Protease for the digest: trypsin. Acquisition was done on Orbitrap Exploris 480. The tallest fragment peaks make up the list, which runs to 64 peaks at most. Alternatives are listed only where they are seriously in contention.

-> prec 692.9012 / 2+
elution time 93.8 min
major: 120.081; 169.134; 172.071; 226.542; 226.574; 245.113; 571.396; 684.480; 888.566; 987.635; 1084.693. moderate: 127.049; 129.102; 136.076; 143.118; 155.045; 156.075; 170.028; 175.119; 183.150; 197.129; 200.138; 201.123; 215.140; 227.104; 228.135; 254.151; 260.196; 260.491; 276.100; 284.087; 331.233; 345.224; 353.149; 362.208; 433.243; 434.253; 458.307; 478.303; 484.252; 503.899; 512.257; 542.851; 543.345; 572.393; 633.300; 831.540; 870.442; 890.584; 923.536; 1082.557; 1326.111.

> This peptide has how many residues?
Number of residues: 13.

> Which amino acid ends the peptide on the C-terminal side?
Arginine, symbol R.

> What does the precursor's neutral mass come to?
1383.788 Da [(m/z − 1.00728) × 2].

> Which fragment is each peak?
immonium F	120.081
b2-NH3	155.045
int. PV-CO	169.134
b2	172.071
y1	175.119
int. PV	197.129
int. EP	227.104
int. PVG	254.151
b3-NH3	284.087
y3	345.224
y4	458.307
y10(2+)	542.851
y5	571.396
y6	684.480
y7	831.540
y8	888.566
y9	987.635
y10	1084.693

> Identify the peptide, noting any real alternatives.
1. GNEPVGFILIAVR 99%

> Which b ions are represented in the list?
b2.

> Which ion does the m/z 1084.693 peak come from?
Assignment for m/z 1084.693: y10, i.e. the last 10 residues (PVGFILIAVR), charge 1+.

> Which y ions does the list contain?
y1, y3, y4, y5, y6, y7, y8, y9 and y10.

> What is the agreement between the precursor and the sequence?
The deviation from the calculated m/z of 692.9010 is +0.3 ppm.